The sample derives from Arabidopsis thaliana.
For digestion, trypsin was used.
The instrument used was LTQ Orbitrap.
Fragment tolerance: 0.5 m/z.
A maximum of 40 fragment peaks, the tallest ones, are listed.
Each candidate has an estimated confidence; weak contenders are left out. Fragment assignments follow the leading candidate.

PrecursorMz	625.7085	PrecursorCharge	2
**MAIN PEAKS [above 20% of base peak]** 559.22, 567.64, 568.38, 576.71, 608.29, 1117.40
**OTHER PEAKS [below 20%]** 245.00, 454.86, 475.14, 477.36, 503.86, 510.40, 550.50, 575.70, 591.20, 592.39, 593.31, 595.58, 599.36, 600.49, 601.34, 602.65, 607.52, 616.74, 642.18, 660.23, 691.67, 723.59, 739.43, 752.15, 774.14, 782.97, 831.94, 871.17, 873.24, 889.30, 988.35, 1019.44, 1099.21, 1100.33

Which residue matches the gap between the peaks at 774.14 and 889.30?
The distance between the peaks is 115.16, which fits the residue mass of aspartate (D), 115.03.

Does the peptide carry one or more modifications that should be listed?
Yes, this peptide has phosphorylation on S6.

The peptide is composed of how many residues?
Residue count: 10.

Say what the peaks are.
774.14: y6
889.30: y7
477.36: b4
591.20: b5
873.24: b7
988.35: b8
1117.40: b9
245.00: y2-H2O
475.14: y4-H2O
642.18: y5-H2O
871.17: y7-H2O
1019.44: b9-H3PO4
1100.33: b9-NH3
660.23: y5 or b6-H3PO4
576.71: prec-H3PO4 2+
616.74: prec-H2O 2+

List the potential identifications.
ITFDNS[Phospho]DDED (prob. 99%)